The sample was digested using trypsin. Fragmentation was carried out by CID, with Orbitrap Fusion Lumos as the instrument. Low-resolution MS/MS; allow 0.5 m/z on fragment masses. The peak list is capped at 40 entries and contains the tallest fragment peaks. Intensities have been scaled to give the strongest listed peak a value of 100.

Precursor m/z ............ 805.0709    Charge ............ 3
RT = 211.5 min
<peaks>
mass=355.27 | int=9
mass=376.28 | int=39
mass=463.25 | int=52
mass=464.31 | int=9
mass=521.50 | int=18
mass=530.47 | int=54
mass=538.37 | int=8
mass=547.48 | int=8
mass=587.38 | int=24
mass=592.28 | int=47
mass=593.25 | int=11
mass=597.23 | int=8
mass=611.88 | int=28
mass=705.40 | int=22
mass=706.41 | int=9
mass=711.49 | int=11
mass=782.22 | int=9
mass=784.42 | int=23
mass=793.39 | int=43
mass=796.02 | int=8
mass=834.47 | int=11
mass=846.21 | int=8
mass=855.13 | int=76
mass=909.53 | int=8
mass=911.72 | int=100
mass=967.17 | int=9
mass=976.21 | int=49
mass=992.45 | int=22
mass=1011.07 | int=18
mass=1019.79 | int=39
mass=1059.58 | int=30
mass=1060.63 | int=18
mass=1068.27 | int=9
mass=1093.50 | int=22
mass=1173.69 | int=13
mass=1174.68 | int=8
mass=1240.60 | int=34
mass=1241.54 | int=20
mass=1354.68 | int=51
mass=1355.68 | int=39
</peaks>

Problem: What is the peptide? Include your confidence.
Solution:
  (tmt)-WTSSDWTFNPQELESK(tmt) (prob. 0.99)

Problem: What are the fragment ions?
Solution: 376.28: y1; 463.25: y2; 592.28: y3; 705.40: y4; 834.47: y5; 1059.58: y7; 530.47: y7²⁺; 1173.69: y8; 587.38: y8²⁺; 711.49: y10²⁺; 992.45: b6; 1093.50: b7; 547.48: b7²⁺; 1240.60: b8; 1354.68: b9; 855.13: b12²⁺; 911.72: b13²⁺; 976.21: b14²⁺; 1019.79: b15²⁺; 611.88: b8-H2O²⁺; 967.17: b14-H2O²⁺; 464.31: y2 iso1; 593.25: y3 iso1; 706.41: y4 iso1; 1060.63: y7 iso1; 1174.68: y8 iso1; 1241.54: b8 iso1; 1355.68: b9 iso1

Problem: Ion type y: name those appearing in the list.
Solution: y1, y2, y3, y4, y5, y7, y8 and y10.

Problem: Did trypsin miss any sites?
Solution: No.

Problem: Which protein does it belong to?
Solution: Kynurenine--oxoglutarate transaminase 3 (Kyat3, Q58FK9), residues 188 to 203.

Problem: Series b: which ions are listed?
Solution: b6, b7, b8, b9, b12, b13, b14 and b15.